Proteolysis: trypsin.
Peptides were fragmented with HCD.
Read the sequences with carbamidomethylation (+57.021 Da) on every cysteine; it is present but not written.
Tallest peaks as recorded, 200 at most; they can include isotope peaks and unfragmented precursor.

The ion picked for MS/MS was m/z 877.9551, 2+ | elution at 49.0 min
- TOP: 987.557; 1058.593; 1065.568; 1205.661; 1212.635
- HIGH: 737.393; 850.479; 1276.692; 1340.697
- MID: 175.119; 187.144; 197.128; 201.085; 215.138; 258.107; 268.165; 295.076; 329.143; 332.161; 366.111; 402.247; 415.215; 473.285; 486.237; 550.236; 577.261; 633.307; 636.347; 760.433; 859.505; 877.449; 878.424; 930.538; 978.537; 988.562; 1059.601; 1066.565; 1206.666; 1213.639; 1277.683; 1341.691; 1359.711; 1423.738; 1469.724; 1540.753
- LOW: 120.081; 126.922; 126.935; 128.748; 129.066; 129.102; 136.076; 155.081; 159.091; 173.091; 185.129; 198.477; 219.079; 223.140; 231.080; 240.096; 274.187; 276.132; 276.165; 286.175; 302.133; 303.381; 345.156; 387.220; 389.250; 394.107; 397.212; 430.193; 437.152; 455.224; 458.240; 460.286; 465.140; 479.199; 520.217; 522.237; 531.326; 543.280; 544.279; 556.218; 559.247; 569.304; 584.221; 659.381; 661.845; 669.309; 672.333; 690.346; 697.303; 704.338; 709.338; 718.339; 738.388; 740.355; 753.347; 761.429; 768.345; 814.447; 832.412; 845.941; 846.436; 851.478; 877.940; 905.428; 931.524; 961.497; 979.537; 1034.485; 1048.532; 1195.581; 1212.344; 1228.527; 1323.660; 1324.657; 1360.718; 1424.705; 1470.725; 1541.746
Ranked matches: {"LAM[Oxidation]M[Oxidation]AFAGAVTQAALTR": "fairly confident"}
Theoretical neutral mass: 1753.8855 Da; Precursor mass error: +5.8 ppm; Observed mass: 1753.896 Da
What each peak is: 120.081 F immonium, 175.119 y1, 185.129 b2, 268.165 b3-CH4SO, 276.132 int(FAG), 276.165 y2, 286.175 int(ALT), 332.161 b3, 389.250 y3, 437.152 int(AM[Oxidation]M[Oxidation]A), 460.286 y4, 479.199 b4, 486.237 b5-CH4SO, 522.237 a5, 531.326 y5, 550.236 b5, 633.307 b6-CH4SO, 659.381 y6, 669.309 a6, 697.303 b6, 704.338 b7-CH4SO, 760.433 y7, 768.345 b7, 859.505 y8, 930.538 y9, 987.557 y10, 988.562 y10 iso1, 1058.593 y11, 1059.601 y11 iso1, 1205.661 y12, 1206.666 y12 iso1, 1276.692 y13, 1423.738 y14